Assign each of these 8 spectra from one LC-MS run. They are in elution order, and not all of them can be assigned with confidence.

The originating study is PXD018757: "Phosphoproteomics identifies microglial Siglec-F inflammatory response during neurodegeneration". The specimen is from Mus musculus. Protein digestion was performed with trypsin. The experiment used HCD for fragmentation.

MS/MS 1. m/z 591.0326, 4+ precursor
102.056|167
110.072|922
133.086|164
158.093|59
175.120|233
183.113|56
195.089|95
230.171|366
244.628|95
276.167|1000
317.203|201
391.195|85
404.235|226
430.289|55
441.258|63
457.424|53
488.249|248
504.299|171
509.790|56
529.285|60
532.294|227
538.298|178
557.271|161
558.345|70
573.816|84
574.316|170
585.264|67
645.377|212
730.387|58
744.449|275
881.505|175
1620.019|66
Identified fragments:
y1: 175.12
y2: 276.17
y3: 391.20
y4: 488.25
y4^2+: 244.63
b2: 430.29
b3: 558.35
b4: 645.38
b5: 744.45
b6: 881.51
b6^2+: 441.26
b7^2+: 509.79
b8^2+: 538.30
b9^2+: 573.82
y1-17: 158.09
y5-98: 557.27
internal HG: 195.09
imm. E: 102.06
imm. H: 110.07
cleaved tag: 230.17
Peptide matches:
  [+229.1629]-LSQSVHHGASSEGSLS[+79.9663]PDTR	fairly confident, 95%
Formula: C91[13C]4H155N29[15N]O38P
Cleavages seen: 12 of 19
Observed mass: 2360.101 Da

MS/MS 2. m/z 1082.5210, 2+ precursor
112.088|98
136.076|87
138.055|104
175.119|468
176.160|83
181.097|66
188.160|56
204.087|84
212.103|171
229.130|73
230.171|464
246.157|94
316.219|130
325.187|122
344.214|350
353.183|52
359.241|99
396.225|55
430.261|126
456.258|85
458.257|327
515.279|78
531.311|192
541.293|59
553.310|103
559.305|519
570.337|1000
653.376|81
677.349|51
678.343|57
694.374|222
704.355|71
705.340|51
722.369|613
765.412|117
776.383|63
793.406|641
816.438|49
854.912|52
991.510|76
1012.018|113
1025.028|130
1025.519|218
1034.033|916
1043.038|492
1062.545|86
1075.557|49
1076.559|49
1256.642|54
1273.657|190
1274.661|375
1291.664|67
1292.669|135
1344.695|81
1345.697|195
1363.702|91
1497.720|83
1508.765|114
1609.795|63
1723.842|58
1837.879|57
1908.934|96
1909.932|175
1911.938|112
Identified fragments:
y1: 175.12
y2: 246.16
y3: 359.24
y5: 570.34
b1: 344.21
b2: 458.26
b3: 559.31
b4: 722.37
b5: 793.41
b7: 991.51
b8: 1062.55
y2-17: 229.13
y4-17: 456.26
y5-17: 553.31
y6-98: 653.38
y7-98: 816.44
y10-98: 1075.56
y12-98: 1273.66
y13-98: 1344.70
b3-18: 541.29
b4-18: 704.36
b4-17: 705.34
b5-17: 776.38
a1: 316.22
a2: 430.26
a3: 531.31
a4: 694.37
a5: 765.41
internal PN: 212.10
internal PNL: 325.19
internal PNLA: 396.23
imm. R-17: 112.09
imm. Y: 136.08
cleaved tag: 230.17
y10-98 13C: 1076.56
Peptide matches:
  [+229.1629]-NNTYAPTATSYT[+79.9663]PNLAR	confident, 98%
Formula: C88[13C]4H144N24[15N]O33P
Cleavages seen: 11 of 16
Observed mass: 2163.027 Da

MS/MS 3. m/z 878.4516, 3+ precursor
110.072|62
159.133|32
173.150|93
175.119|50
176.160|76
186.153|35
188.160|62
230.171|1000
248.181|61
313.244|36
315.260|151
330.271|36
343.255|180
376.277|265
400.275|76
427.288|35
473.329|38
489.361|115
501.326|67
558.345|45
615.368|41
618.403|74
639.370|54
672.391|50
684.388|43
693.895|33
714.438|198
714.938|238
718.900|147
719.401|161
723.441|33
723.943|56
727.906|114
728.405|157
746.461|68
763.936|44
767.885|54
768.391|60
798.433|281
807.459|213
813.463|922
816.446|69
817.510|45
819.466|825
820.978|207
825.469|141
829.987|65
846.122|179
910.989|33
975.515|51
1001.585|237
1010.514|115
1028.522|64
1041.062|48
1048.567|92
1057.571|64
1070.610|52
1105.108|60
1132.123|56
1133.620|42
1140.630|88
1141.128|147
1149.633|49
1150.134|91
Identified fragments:
y1: 376.28
y2: 489.36
y3: 618.40
y4: 746.46
y7: 1001.59
b1: 343.26
b2: 400.28
b3: 501.33
b4: 558.35
b5: 615.37
b6: 672.39
y8-98: 1070.61
y9-98^2+: 714.44
b8-98: 798.43
b10-98: 1010.51
b11-98^2+: 684.39
b12-98^2+: 767.89
a1: 315.26
a3: 473.33
cleaved tag: 230.17
y9-98^2+ 13C: 714.94
b12-98^2+ 13C: 768.39
Peptide matches:
  [+229.1629]-LGTGGGGS[+79.9663]PDK[+229.1629]S[+79.9663]PSAQELK[+229.1629]	confident, 98%
Formula: C98[13C]12H186N25[15N]3O41P2
Cleavages seen: 11 of 18
Observed mass: 2632.333 Da

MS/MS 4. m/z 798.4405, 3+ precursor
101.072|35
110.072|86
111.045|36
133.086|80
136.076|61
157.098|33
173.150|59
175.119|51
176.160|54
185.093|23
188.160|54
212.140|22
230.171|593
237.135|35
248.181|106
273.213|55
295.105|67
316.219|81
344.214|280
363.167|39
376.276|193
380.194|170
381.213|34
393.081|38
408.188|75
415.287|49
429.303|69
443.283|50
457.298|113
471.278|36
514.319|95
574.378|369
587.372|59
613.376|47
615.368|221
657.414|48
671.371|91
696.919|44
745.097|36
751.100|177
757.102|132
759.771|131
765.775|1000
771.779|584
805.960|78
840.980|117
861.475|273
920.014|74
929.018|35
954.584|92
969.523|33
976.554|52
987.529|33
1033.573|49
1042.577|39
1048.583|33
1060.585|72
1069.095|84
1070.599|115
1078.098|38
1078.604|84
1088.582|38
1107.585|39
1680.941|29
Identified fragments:
y1: 376.28
y3: 574.38
b1: 344.21
b2: 457.30
b3: 514.32
b4: 615.37
b8: 987.53
b9: 1088.58
b11^2+: 671.37
y4-98: 657.41
y7-98: 954.58
y14-98: 1680.94
y14-98^2+: 840.98
y16-98^2+: 920.01
y17-98^2+: 976.55
b8-18: 969.52
b15-98^2+: 861.48
a1: 316.22
a2: 429.30
a4: 587.37
a9: 1060.59
parent-98^3+: 765.78
internal PS-28: 157.10
internal PS: 185.09
internal IT[+79.9663]: 295.11
cleaved tag: 230.17
Peptide matches:
  [+229.1629]-NLGTPTSSTPRPSIT[+79.9663]PTK[+229.1629]	fairly confident, 95%
Formula: C95[13C]8H176N25[15N]2O35P
Cleavages seen: 9 of 17
Observed mass: 2392.300 Da

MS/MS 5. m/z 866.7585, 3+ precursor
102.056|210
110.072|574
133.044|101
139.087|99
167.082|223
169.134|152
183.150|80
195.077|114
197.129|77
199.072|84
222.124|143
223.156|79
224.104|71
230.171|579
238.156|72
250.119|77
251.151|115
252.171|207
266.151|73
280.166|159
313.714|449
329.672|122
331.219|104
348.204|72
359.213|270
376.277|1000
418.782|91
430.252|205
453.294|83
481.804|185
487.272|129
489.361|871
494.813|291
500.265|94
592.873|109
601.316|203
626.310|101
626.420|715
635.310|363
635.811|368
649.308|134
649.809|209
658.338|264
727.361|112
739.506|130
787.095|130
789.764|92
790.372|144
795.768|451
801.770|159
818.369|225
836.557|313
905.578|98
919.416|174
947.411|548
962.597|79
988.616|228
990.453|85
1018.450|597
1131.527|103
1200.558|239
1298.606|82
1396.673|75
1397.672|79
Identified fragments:
y1: 376.28
y2: 489.36
y3: 626.42
y3^2+: 313.71
y4: 739.51
y5: 836.56
y5^2+: 418.78
b1: 359.21
b2: 430.25
b3: 487.27
b4: 601.32
b5: 658.34
b6: 818.37
b7: 947.41
b8: 1018.45
b9: 1131.53
y6-98: 905.58
y6-98^2+: 453.29
b10-98: 1200.56
b12-98: 1396.67
a1: 331.22
a6: 790.37
a7: 919.42
a8: 990.45
internal PV-28: 169.13
internal PV: 197.13
internal LH-28: 223.16
internal LH: 251.15
internal PLH: 348.20
imm. E: 102.06
imm. H: 110.07
imm. C(cam): 133.04
cleaved tag: 230.17
b12-98 13C: 1397.67
Peptide matches:
  [+229.1629]-EAGNGC[+57.0215]EAIS[+79.9663]PVTS[+79.9663]PLHLK[+229.1629]	fairly confident, 90%
  [+229.1629]-EAGNGC[+57.0215]EAISPVT[+79.9663]S[+79.9663]PLHLK[+229.1629]	doubtful, 10%
Same sequence; the site is what is uncertain.
Formula: C100[13C]8H180N26[15N]2O39P2S
Cleavages seen: 14 of 18
Observed mass: 2597.254 Da

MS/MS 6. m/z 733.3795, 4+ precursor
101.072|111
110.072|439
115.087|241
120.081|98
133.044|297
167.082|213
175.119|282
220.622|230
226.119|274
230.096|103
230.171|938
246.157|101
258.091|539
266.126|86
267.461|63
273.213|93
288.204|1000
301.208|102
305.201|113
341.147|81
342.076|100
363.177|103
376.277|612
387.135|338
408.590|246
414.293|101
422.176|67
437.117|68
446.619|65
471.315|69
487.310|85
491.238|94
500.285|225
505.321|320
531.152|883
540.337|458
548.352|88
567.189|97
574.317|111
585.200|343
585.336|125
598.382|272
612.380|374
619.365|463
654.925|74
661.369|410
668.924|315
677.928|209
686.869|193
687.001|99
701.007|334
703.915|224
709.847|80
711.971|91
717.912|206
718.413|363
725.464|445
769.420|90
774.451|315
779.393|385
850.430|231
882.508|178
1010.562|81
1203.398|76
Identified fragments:
y1: 376.28
y2: 505.32
y3: 619.37
y4: 779.39
y5: 850.43
b1: 301.21
b2: 414.29
b3: 471.32
b8^2+: 661.37
b9^2+: 717.91
b10^2+: 774.45
y2-18: 487.31
b4-98: 540.34
b7-98^2+: 548.35
b8-98^2+: 612.38
b9-98^2+: 668.92
b10-98^2+: 725.46
a1: 273.21
internal PC[+57.0215]E: 387.14
internal C[+57.0215]EM[+15.9949]: 437.12
imm. Q: 101.07
imm. C(cam): 133.04
cleaved tag: 230.17
Peptide matches:
  [+229.1629]-ALGS[+79.9663]PTK[+229.1629]QLLPC[+57.0215]EM[+15.9949]AC[+57.0215]NEK[+229.1629]	confident, 98%
Formula: C113[13C]12H212N28[15N]3O40PS3
Cleavages seen: 11 of 18
Observed mass: 2929.489 Da

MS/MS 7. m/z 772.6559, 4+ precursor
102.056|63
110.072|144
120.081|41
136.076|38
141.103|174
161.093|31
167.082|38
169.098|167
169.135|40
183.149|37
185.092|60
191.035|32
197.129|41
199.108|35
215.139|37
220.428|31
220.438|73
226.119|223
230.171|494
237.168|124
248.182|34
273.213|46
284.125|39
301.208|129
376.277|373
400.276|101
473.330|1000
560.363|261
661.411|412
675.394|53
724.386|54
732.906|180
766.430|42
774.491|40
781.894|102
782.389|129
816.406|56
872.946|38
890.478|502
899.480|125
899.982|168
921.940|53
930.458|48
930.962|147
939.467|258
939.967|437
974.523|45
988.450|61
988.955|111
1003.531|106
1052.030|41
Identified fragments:
y1: 376.28
y2: 473.33
y2^2+: 237.17
y3: 560.36
y4: 661.41
y5: 774.49
b1: 301.21
b2: 400.28
b15^2+: 988.45
b11-98^2+: 724.39
b12-98^2+: 781.89
b14-18^2+: 921.94
b15-98^2+: 939.47
b18-98^2+: 1052.03
a1: 273.21
internal PA-28: 141.10
internal SP-18: 167.08
internal PA: 169.10
internal SP: 185.09
internal LT-18: 197.13
internal LT: 215.14
internal PAG: 226.12
internal DPA: 284.13
imm. E: 102.06
cleaved tag: 230.17
b12-98^2+ 13C: 782.39
b15-98^2+ 13C: 939.97
b15^2+ 13C: 988.96
Peptide matches:
  [+229.1629]-AVS[+79.9663]EVS[+79.9663]INRSLDSLDPAGLLTSPK[+229.1629]	tentative, 55%
  [+229.1629]-AVS[+79.9663]EVSINRS[+79.9663]LDSLDPAGLLTSPK[+229.1629]	doubtful, 20%
  [+229.1629]-AVSEVS[+79.9663]INRS[+79.9663]LDSLDPAGLLTSPK[+229.1629]	doubtful, 10%
Same sequence; the site is what is uncertain.
Observed mass: 3086.594 Da

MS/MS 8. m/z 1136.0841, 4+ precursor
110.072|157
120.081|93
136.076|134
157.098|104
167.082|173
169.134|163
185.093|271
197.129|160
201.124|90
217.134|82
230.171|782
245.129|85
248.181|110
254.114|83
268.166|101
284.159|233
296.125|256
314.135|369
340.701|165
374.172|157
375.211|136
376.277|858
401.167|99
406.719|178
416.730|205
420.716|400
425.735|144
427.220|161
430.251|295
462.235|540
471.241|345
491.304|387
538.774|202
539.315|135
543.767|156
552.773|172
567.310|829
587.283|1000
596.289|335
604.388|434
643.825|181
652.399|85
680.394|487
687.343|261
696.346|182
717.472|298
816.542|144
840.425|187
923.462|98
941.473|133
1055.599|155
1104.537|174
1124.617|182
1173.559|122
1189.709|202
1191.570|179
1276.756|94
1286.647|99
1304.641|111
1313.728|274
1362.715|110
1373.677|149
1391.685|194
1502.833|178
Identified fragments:
y1: 376.28
y2: 491.30
y3: 604.39
y4: 717.47
y5: 816.54
y8: 1189.71
y11: 1502.83
y20^2+: 1362.72
b2: 430.25
b3: 567.31
b3^2+: 284.16
b4: 680.39
b4^2+: 340.70
b5: 840.43
b5^2+: 420.72
b6: 941.47
b6^2+: 471.24
b7: 1104.54
b7^2+: 552.77
b8: 1191.57
b8^2+: 596.29
b10: 1391.69
b10^2+: 696.35
y20-98^2+: 1313.73
b6-18: 923.46
b6-18^2+: 462.24
b7-18^2+: 543.77
b8-18: 1173.56
b8-18^2+: 587.28
b9-18: 1286.65
b9-18^2+: 643.83
b10-18: 1373.68
b10-18^2+: 687.34
a3: 539.32
a4: 652.40
internal SP-28: 157.10
internal SP-18: 167.08
internal PV-28: 169.13
internal SP: 185.09
internal PV: 197.13
internal SL: 201.12
internal PF-28: 217.13
internal PF: 245.13
internal PVA: 268.17
internal PSE-18: 296.13
internal PSE: 314.14
internal PFE: 374.17
internal SPSE: 401.17
internal PSEL: 427.22
imm. H: 110.07
imm. F: 120.08
imm. Y: 136.08
cleaved tag: 230.17
Peptide matches:
  [+229.1629]-AEHIC[+57.0215]TYSLSPSELPVASVEK[+229.1629]DS[+79.9663]PESPFEVIIDK[+229.1629]	leaning, 70%
  [+229.1629]-AEHIC[+57.0215]TYSLSPSELPVAS[+79.9663]VEK[+229.1629]DSPESPFEVIIDK[+229.1629]	doubtful, 20%
Same sequence; the site is what is uncertain.
Observed mass: 4540.307 Da